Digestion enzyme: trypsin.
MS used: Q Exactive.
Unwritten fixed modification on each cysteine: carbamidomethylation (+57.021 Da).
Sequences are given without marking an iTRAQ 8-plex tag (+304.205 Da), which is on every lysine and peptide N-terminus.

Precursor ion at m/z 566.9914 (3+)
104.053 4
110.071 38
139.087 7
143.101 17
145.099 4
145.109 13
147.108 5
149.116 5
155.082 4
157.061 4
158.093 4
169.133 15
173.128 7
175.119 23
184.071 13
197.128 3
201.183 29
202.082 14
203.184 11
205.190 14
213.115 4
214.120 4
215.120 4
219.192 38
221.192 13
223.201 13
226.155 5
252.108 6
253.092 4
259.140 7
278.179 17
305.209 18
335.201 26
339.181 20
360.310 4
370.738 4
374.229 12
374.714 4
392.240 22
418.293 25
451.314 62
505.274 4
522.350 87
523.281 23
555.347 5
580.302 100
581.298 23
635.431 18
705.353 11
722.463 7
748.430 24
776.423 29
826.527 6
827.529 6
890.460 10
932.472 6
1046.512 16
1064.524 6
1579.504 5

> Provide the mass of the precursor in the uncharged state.
1697.952 Da, found by subtracting 1.00728 from the m/z and multiplying the difference by 3.

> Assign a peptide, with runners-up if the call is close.
SMGPVNSSLAK
ID confidence: 99%
Lower-ranked matches: none found

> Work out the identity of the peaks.
580.30 -> b(3), 522.35 -> y(2), 451.31 -> y(1), 776.42 -> b(5), 748.43 -> a(5), 523.28 -> b(2), 392.24 -> b(1), 635.43 -> y(3), 305.21 -> intact tag, 1046.51 -> b(8)-H2O, 169.13 -> internal PV-CO, 202.08 -> internal NS, 184.07 -> internal NS-H2O, 890.46 -> b(6), 722.46 -> y(4), 1064.52 -> b(8), 505.27 -> b(2)-H2O, 155.08 -> internal GP, 104.05 -> M immonium, 197.13 -> internal PV

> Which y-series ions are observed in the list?
y1, y2, y3 and y4.